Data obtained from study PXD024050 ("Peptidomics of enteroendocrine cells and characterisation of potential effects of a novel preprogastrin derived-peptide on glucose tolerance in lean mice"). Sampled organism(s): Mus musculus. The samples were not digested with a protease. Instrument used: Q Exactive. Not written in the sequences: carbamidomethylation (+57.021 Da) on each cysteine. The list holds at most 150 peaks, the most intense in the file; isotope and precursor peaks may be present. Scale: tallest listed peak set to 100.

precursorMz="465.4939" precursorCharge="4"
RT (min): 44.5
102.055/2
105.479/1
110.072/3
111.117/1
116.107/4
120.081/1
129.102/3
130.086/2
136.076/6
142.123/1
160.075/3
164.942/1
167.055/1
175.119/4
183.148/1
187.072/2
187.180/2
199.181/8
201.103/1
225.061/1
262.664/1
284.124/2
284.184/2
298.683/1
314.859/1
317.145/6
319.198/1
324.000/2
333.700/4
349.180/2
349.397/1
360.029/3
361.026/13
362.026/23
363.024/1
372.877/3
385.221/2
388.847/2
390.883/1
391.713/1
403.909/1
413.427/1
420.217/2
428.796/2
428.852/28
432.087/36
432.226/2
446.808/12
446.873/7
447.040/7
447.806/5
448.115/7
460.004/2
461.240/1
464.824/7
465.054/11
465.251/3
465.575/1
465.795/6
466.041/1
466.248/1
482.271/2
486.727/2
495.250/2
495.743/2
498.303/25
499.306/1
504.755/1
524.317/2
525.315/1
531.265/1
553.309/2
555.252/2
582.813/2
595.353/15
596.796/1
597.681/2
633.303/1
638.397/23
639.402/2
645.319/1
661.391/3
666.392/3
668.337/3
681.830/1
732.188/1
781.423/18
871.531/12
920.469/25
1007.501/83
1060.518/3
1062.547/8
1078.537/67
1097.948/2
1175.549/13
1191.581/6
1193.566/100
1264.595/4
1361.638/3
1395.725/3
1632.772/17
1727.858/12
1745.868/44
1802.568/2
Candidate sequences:
1. LLRDPADASGTRWASSR (prob. 99%)
PTMs: none
Monoisotopic mass: 1857.9446 Da
Bond coverage: 12 of 16
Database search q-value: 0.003
Taxon: Mus musculus
Order taken from the database: R3-D4, T11-W13
Identified fragments:
- 175.119: y1
- 349.180: y3
- 420.217: y4
- 432.226: y7²⁺
- 920.469: y8
- 1007.501: y9
- 1078.537: y10
- 1193.566: y11
- 1264.595: y12
- 1361.638: y13
- 1632.772: y15
- 1745.868: y16
- 498.303: b4
- 595.353: b5
- 666.392: b6
- 333.700: b6²⁺
- 781.423: b7
- 495.250: y9-H2O²⁺
- 495.743: y9-NH3²⁺
- 1060.518: y10-H2O
- 531.265: y10-NH3²⁺
- 1175.549: y11-H2O
- 1727.858: y16-H2O
- 199.181: a2
- 638.397: a6
- 461.240: prec-NH3⁴⁺
- 187.072: int(AD)
- 284.124: int(DPA)
- 317.145: int(ASGT)
- 385.221: int(LRD)
- 482.271: int(LRDP)
- 499.306: b4 isotope
- 639.402: a6 isotope